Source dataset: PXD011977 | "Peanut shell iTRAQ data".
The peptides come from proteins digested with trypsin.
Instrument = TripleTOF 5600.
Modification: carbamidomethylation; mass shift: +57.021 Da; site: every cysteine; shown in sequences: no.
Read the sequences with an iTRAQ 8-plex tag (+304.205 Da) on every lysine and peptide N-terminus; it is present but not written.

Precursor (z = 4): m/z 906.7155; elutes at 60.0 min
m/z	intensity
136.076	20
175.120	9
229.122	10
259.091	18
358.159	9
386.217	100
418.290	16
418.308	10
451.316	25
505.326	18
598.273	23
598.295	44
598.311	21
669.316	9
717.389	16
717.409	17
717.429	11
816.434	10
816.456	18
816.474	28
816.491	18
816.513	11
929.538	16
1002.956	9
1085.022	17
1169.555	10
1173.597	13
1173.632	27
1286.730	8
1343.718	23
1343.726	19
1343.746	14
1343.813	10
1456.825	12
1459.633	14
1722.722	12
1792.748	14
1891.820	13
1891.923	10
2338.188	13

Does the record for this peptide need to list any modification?
None to report.

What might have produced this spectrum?
1. LSPDVIEDLGIYIVAFDRPGYGESDPDPNR (0.99)

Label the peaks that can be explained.
136.08 = Y immonium; 175.12 = y1+; 358.16 = internal IED; 386.22 = y3+; 418.29 = b1+; 505.33 = b2+; 598.27 = y16+++; 598.30 = y5+; 717.41 = b4+; 816.47 = b5+; 1002.96 = y18++; 1169.56 = y21++; 1173.63 = b8+; 1286.73 = b9+; 1343.73 = b10+; 1456.83 = b11+; 1459.63 = y13+; 1891.82 = y17+

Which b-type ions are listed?
b1, b2, b4, b5, b8, b9, b10 and b11.

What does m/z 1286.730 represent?
m/z 1286.730: b9+, the first 9 residues (LSPDVIEDL), charge 1+.

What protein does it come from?
AB hydrolase-1 domain-containing protein (Ahy_A02g005613, A0A445E760), residues 117 to 146.

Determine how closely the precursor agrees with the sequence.
The calculated value is m/z 906.7097, and the resulting error is +6.4 ppm.